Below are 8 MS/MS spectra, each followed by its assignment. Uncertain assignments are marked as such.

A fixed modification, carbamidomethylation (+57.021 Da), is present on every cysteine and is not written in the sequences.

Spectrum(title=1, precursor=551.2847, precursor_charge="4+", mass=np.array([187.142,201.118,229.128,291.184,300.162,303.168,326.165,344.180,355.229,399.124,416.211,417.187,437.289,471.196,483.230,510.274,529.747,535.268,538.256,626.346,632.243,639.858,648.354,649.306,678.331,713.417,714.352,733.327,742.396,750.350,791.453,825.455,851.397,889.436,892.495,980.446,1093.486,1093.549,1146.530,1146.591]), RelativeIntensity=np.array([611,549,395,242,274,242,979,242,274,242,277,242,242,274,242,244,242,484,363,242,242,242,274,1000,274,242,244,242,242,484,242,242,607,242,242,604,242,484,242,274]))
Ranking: {"TLSNPLDLALALETTNSLCR": 0.90}
Modified residues: only the fixed ones; Chemical formula: C93H160N26O33S; Species: Homo sapiens; Residues the ladder does not order: T1-N4, P5-L6, D7-L12, S17-R20
Labelled peaks:
m/z 535.268: y4
m/z 649.306: y5
m/z 750.350: y6
m/z 851.397: y7
m/z 980.446: y8
m/z 416.211: b4
m/z 626.346: b6
m/z 733.327: y6-NH3
m/z 538.256: y9-H2O++
m/z 187.142: a2
m/z 344.180: internal LET

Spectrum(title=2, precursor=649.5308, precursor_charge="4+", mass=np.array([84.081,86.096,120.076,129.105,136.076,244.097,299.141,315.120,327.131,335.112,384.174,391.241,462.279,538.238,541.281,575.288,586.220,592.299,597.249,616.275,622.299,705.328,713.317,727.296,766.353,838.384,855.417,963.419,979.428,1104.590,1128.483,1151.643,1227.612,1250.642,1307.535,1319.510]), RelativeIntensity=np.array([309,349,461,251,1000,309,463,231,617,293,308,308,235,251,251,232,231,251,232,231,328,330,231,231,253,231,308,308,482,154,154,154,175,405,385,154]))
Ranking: {"YYSSEYHYVGGFYGGCNEALMK": 0.60}
Labelled peaks:
m/z 391.241: y3
m/z 462.279: y4
m/z 979.428: y9
m/z 327.131: b2
m/z 727.296: b12++
m/z 299.141: a2
m/z 84.081: imm K-NH3
m/z 86.096: imm L/I
m/z 136.076: imm Y

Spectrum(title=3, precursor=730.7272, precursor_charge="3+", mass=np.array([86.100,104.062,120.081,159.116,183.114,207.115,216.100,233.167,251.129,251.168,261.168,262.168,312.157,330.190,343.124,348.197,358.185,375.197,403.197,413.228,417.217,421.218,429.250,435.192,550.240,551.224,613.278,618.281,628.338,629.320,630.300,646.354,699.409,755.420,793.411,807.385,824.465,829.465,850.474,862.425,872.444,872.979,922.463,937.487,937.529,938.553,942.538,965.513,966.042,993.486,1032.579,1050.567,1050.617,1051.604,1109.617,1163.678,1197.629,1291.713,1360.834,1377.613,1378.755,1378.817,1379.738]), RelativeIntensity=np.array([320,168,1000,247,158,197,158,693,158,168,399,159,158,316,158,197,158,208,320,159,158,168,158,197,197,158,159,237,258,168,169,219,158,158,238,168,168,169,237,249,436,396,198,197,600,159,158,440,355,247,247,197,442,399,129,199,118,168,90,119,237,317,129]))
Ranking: {"FLSVSFMSQLLSSNNFLKK": 0.90}
Modified residues: none; Chemical formula: C101H160N24O28S; Species: Homo sapiens; Residues the ladder does not order: F1-L2, S5-F6, L10-S12, S13-K19
Labelled peaks:
m/z 850.474: y7
m/z 1163.678: y10
m/z 1291.713: y11
m/z 1378.755: y12
m/z 755.420: y13++
m/z 872.444: y15++
m/z 965.513: y17++
m/z 348.197: b3
m/z 1032.579: y9-H2O
m/z 429.250: b4-H2O
m/z 233.167: a2
m/z 120.081: imm F

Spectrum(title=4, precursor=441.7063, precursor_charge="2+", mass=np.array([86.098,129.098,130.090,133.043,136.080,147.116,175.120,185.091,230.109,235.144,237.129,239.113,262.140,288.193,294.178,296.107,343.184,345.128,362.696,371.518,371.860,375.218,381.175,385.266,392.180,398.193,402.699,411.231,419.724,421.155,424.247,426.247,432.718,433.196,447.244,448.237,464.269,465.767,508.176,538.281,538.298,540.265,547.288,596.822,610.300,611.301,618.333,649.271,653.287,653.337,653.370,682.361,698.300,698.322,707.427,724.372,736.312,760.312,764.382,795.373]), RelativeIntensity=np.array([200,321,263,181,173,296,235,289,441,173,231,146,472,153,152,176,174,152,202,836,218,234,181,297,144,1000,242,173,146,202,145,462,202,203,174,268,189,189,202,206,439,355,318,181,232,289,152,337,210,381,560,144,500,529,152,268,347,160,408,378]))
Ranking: {"SPCYIDK": 0.99}
Modified residues: only the fixed ones; Chemical formula: C38H59N9O13S; Species: Homo sapiens; Residues the ladder does not order: D6-K7
Labelled peaks:
m/z 262.140: y2
m/z 375.218: y3
m/z 538.281: y4
m/z 698.322: y5
m/z 795.373: y6
m/z 398.193: y6++
m/z 185.091: b2
m/z 345.128: b3
m/z 508.176: b4
m/z 433.196: prec-NH3++
m/z 392.180: internal YID
m/z 421.155: internal PCY
m/z 649.271: internal PCYID
m/z 86.098: imm L/I
m/z 133.043: imm C(cam)

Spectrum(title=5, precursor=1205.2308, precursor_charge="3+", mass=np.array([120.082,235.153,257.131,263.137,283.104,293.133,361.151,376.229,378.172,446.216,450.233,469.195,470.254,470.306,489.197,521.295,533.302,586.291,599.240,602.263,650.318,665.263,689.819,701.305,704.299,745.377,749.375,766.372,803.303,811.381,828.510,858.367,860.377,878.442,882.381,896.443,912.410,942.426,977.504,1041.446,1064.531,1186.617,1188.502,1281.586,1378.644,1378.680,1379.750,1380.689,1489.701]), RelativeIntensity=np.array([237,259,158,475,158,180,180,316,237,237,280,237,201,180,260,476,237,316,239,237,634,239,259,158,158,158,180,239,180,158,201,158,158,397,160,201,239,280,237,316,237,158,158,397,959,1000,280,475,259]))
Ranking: {"YVLYPNNFQFQYDVSSAAQPGCSVLDEAFQR": 0.90}
Modified residues: only the fixed ones; Chemical formula: C163H233N41O51S; Species: Homo sapiens; Residues the ladder does not order: Y1-V2, Y4-P5, N6-Q19, G21-C22, L25-D26, E27-R31
Labelled peaks:
m/z 650.318: y5
m/z 878.442: y7
m/z 977.504: y8
m/z 1064.531: y9
m/z 1281.586: y11
m/z 1378.644: y12
m/z 689.819: y12++
m/z 1489.701: y26++
m/z 263.137: b2
m/z 376.229: b3
m/z 120.082: imm F

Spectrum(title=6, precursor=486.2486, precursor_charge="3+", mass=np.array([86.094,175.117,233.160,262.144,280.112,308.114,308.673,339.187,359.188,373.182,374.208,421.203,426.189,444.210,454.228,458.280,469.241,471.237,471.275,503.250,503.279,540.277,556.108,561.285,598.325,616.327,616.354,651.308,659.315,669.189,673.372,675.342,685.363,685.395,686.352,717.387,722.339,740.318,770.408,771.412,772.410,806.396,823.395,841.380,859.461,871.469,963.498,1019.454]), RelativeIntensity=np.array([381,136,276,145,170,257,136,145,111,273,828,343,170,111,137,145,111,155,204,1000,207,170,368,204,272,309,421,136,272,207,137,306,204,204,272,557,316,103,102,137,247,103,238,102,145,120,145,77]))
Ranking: {"CFLFTATLEQAR": 0.90}
Modified residues: only the fixed ones; Chemical formula: C65H101N17O19S; Species: Homo sapiens; Residues the ladder does not order: C1-A6, Q10-A11
Labelled peaks:
m/z 175.117: y1
m/z 374.208: y3
m/z 503.250: y4
m/z 616.327: y5
m/z 308.673: y5++
m/z 717.387: y6
m/z 359.188: y6++
m/z 841.380: b7
m/z 598.325: y5-H2O
m/z 770.408: y7-H2O
m/z 771.412: y7-NH3
m/z 871.469: y8-H2O
m/z 651.308: b5-H2O
m/z 722.339: b6-H2O
m/z 823.395: b7-H2O
m/z 280.112: a2
m/z 421.203: internal FTAT
m/z 86.094: imm L/I

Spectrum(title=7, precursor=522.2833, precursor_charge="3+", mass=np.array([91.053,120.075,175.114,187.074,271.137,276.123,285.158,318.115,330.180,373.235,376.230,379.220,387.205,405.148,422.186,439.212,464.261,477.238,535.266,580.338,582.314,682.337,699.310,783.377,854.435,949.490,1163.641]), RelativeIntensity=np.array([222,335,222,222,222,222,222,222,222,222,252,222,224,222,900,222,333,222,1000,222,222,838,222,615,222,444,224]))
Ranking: {"VNGILTLATFLSCR": 0.90}
Modified residues: only the fixed ones; Chemical formula: C69H117N19O20S; Species: Homo sapiens; Residues the ladder does not order: V1-G3, I4-L7, S12-R14
Labelled peaks:
m/z 422.186: y3
m/z 535.266: y4
m/z 682.337: y5
m/z 783.377: y6
m/z 854.435: y7
m/z 271.137: b3
m/z 405.148: y3-NH3
m/z 949.490: y8-H2O
m/z 1163.641: y10-H2O
m/z 582.314: y10-H2O++
m/z 580.338: b6-H2O
m/z 285.158: internal NGI

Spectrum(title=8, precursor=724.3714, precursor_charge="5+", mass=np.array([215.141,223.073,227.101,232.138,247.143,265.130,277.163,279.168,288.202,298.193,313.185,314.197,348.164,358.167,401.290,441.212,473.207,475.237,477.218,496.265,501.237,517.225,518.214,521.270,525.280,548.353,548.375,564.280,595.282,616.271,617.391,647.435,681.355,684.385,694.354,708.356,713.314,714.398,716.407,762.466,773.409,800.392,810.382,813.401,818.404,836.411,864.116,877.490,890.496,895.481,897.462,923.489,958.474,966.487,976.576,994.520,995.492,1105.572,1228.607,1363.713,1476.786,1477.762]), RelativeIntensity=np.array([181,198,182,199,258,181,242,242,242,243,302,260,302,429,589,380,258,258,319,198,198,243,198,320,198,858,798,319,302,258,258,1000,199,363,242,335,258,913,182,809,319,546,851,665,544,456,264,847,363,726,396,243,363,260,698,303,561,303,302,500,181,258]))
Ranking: {"TTYLEDLPPPPEYELAPSKLEEEVDDVFLIR": 0.90}
Modified residues: none; Chemical formula: C166H253N35O55; Species: Homo sapiens; Residues the ladder does not order: T1-L7, P8-K19, L20-E22, E23-V24, I30-R31
Labelled peaks:
m/z 288.202: y2
m/z 401.290: y3
m/z 548.353: y4
m/z 647.435: y5
m/z 762.466: y6
m/z 877.490: y7
m/z 1105.572: y9
m/z 1476.786: y12
m/z 836.411: b7
m/z 348.164: b3-H2O
m/z 818.404: b7-H2O

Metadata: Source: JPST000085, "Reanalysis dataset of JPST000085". Sample species: Homo sapiens. Digestion of the proteins employed trypsin. What were the spectra measured on? TripleTOF 5600.